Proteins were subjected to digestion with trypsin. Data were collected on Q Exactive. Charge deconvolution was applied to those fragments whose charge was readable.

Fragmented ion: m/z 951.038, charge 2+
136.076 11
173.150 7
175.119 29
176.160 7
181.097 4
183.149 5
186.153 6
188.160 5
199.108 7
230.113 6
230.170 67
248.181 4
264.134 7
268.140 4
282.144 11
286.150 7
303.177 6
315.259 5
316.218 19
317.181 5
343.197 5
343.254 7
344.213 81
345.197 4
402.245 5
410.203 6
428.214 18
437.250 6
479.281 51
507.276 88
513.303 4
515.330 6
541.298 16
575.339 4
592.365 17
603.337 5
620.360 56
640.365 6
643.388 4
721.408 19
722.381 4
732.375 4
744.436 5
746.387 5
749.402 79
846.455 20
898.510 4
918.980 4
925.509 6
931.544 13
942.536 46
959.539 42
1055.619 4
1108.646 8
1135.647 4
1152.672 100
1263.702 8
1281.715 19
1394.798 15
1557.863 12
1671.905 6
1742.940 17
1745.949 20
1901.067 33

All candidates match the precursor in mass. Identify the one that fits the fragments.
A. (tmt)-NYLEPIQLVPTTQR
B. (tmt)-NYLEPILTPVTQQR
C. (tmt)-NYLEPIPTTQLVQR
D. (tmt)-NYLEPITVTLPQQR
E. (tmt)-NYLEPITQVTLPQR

Candidate C, (tmt)-NYLEPIPTTQLVQR.

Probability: 0.99
Fragment ions:
136.076 → imm Y
175.119 → y1
181.097 → internal-PT-H2O
199.108 → internal-PT
230.113 → internal-TQ
230.170 → whole tag
286.150 → y2-NH3
303.177 → y2
316.218 → a1
343.197 → internal-TQL
344.213 → b1
402.245 → y3
428.214 → internal-PTTQ
479.281 → a2
507.276 → b2
515.330 → y4
541.298 → internal-PTTQL
592.365 → a3
603.337 → b3-NH3
620.360 → b3
640.365 → internal-PTTQLV
643.388 → y5
721.408 → a4
732.375 → b4-NH3
744.436 → y6
749.402 → b4
846.455 → b5
925.509 → y8-NH3
931.544 → a6
942.536 → y8
959.539 → b6
1055.619 → y9
1135.647 → y10-NH3
1152.672 → y10
1263.702 → y11-H2O
1281.715 → y11
1394.798 → y12
1557.863 → y13
1901.067 → p